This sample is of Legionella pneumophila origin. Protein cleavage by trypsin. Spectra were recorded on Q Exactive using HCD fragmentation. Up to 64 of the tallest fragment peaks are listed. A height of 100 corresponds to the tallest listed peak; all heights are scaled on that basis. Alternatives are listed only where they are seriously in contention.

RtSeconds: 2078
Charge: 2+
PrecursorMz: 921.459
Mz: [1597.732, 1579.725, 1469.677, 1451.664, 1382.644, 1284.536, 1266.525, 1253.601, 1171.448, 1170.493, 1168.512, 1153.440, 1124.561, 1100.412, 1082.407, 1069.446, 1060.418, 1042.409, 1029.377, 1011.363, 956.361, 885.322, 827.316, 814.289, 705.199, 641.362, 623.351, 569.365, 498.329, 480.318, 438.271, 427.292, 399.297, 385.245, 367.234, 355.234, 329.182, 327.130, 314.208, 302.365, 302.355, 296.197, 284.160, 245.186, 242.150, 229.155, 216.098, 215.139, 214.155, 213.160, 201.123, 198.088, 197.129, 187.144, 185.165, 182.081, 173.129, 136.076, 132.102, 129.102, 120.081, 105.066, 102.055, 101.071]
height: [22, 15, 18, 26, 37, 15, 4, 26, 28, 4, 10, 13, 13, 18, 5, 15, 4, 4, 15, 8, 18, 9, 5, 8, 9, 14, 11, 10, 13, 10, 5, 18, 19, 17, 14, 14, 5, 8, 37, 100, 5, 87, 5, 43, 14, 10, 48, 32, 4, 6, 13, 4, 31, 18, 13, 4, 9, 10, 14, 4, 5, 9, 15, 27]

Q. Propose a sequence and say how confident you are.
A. LTVIAASTHDDEESQIL, secure, 99%

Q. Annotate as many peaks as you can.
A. 132.102 -> y(1); 245.186 -> y(2); 215.139 -> b(2); 314.208 -> b(3); 427.292 -> b(4); 498.329 -> b(5); 569.365 -> b(6); 1124.561 -> b(11); 1253.601 -> b(12); 1382.644 -> b(13); 1469.677 -> b(14); 1597.732 -> b(15); 355.234 -> y(3)-18; 1168.512 -> y(10)-18; 197.129 -> b(2)-18; 296.197 -> b(3)-18; 480.318 -> b(5)-18; 1451.664 -> b(14)-18; 1579.725 -> b(15)-18; 187.144 -> a(2); 399.297 -> a(4); 173.129 -> internal TV-28; 185.165 -> internal VI-28; 198.088 -> internal SQ-18; 201.123 -> internal TV; 213.160 -> internal VI; 214.155 -> internal QI-28; 216.098 -> internal SQ; 242.150 -> internal QI; 329.182 -> internal SQI; 385.245 -> internal TVIA; 101.071 -> Imm-Q; 102.055 -> Imm-E

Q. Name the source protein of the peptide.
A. 3-deoxy-D-manno-octulosonic acid transferase (JBK99_06770, A0AAN5Q399), residues 232 to 248; the same sequence is also encoded elsewhere (other genes: 3).